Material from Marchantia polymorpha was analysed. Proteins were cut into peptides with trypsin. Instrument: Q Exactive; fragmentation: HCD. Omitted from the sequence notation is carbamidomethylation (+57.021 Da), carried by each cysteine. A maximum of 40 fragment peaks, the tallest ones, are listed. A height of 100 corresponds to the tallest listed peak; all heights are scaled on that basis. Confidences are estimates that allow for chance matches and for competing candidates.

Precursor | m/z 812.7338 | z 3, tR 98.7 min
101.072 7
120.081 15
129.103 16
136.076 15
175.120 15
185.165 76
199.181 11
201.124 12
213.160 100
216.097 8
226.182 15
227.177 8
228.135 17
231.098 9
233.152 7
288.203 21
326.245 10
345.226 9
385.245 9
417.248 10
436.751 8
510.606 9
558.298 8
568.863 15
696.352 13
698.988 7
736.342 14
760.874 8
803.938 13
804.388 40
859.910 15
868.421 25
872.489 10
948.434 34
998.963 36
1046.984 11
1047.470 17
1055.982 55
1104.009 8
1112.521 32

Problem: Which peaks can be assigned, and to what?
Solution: 175.12 [y(1) +R], 288.20 [y(2) +I], 417.25 [y(3) +E], 436.75 [y(7)^2], 558.30 [y(10)^2 +GAD], 696.35 [y(12)^2 +FE], 760.87 [y(13)^2 +E], 804.39 [y(14)^2 +S], 868.42 [y(15)^2 +Q], 948.43 [y(16)^2 +C], 998.96 [y(17)^2 +T], 1055.98 [y(18)^2 +N], 1112.52 [y(19)^2 +L], 213.16 [b(2) +VL], 326.25 [b(3) +L], 859.91 [y(15)-NH3^2], 1046.98 [y(18)-H2O^2], 1047.47 [y(18)-NH3^2], 1104.01 [y(19)-NH3^2], 185.17 [a(2)], 199.18 [LL-CO internal], 216.10 [NT internal], 227.18 [LL internal], 228.14 [LN internal], 101.07 [imm Q], 120.08 [imm F]

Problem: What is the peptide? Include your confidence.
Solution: VLLNTCQSEFEGADALRDEIR [99%]

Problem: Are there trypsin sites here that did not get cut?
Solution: 1, namely after R17.

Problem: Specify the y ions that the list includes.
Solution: y1, y2, y3, y7, y10, y12, y13, y14, y15, y16, y17, y18 and y19.